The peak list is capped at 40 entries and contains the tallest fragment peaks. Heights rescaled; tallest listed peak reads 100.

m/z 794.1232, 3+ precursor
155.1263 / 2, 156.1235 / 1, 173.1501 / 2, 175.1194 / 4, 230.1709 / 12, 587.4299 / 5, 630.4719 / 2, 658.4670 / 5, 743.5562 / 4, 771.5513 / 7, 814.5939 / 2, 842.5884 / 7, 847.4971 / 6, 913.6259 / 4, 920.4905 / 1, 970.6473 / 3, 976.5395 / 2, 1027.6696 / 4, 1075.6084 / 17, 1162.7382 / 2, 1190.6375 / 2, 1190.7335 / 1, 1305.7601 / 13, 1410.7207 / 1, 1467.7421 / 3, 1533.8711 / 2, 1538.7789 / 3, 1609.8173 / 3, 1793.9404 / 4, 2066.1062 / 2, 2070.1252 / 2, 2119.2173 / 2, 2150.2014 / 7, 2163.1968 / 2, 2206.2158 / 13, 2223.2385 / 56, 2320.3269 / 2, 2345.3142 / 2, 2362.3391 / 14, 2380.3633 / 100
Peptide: (+229.16)-K(+229.16)ALAAGGYDVEK(+229.16)NNSR, probability 0.99
Modified residues: a TMT 6/10/11-plex tag on the N-terminus, a TMT 6/10/11-plex tag on K1 and a TMT 6/10/11-plex tag on K12
Formula: C95[13C]12H177N26[15N]3O31
Theoretical neutral mass: 2379.3479 Da
Error: -0.1 ppm
Explained intensity: 68%
Backbone bonds with an ion: 13 of 15
Protein's organism: Homo sapiens
Residues the ladder does not order: K12-N14
Matched peaks:
m/z 175.1194: y1
m/z 847.4971: y5
m/z 976.5395: y6
m/z 1075.6084: y7
m/z 1190.6375: y8
m/z 1410.7207: y10
m/z 1467.7421: y11
m/z 1538.7789: y12
m/z 1609.8173: y13
m/z 1793.9404: y15
m/z 587.4299: b1
m/z 658.4670: b2
m/z 771.5513: b3
m/z 842.5884: b4
m/z 913.6259: b5
m/z 970.6473: b6
m/z 1027.6696: b7
m/z 1190.7335: b8
m/z 1305.7601: b9
m/z 1533.8711: b11
m/z 2119.2173: b14
m/z 630.4719: a2
m/z 743.5562: a3
m/z 814.5939: a4
m/z 1162.7382: a8
m/z 2380.3633: precursor
m/z 230.1709: cleaved tag

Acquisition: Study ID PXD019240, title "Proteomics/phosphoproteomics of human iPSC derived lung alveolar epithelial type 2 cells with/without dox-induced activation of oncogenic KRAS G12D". The sample originates from Homo sapiens. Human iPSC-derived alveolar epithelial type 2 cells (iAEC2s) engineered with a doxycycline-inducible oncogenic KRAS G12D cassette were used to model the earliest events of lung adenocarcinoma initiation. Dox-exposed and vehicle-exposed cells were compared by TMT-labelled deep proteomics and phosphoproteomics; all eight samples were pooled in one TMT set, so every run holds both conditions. Sample conditions: strain: iPSC line with NKX2-1 GFP and SFTPC tdTomato reporters; material: iPSC-derived alveolar epithelial type 2 cells; genotype: doxycycline-inducible KRAS G12D in AAVS1; extract: whole proteome; tmt mix: doxycycline vs vehicle. Proteins were cut into peptides with trypsin. Instrument | Q Exactive HF-X. Note that fragments of known charge are reported as if singly charged.